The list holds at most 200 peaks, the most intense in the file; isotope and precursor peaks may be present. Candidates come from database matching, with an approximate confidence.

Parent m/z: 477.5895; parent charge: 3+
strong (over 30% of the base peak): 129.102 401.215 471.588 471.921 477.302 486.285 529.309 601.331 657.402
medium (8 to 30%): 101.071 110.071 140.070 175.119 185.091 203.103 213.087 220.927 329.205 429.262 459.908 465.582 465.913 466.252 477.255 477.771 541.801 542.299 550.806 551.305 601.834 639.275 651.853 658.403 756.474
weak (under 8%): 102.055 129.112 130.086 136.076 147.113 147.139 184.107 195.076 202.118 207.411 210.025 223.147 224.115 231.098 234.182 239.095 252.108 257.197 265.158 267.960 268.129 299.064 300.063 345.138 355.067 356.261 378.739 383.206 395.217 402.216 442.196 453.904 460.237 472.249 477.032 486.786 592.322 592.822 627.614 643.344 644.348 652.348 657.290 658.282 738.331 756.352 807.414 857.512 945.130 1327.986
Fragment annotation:
- 471.59: prec-H2O+++
- 471.92: prec-H2O+++ isotope
- 401.22: y3
- 601.33: y10++
- 657.40: y5
- 486.29: y8++
- 529.31: y4
- 550.81: y9++
- 175.12: y1
- 185.09: internal TT-H2O
- 601.83: y10++ isotope
- 541.80: y9-H2O++
- 658.40: y5 isotope
- 651.85: y11++
- 756.47: y6
- 429.26: y7++
- 329.21: y5++
- 213.09: b2-NH3
- 551.31: y9++ isotope
- 542.30: y9-H2O++ isotope
- 101.07: a1
- 203.10: internal TT
- 486.79: y8++ isotope
- 657.29: b6-H2O
- 402.22: y3 isotope
- 592.82: y10-NH3++
- 231.10: internal TE
- 102.06: imm E
- 756.35: b7-H2O
- 257.20: internal KK
- 383.21: y3-H2O
- 345.14: internal TEN
- 857.51: y7
- 202.12: a2
- 378.74: y6++
- 129.11: imm R
- 643.34: y11-NH3++
- 442.20: b4-H2O
- 265.16: y4++
- 592.32: y10-H2O++
Plausible peptides:
* QTTENTVKKPER: 99%
Bonds covered: 10 of 11
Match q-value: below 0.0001
Neutral mass: 1429.747 Da
Order not fixed by the main ion series: P10-E11

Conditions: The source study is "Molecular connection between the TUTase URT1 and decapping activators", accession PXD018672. Organism of origin: Arabidopsis thaliana. Proteins were proteolysed with trypsin.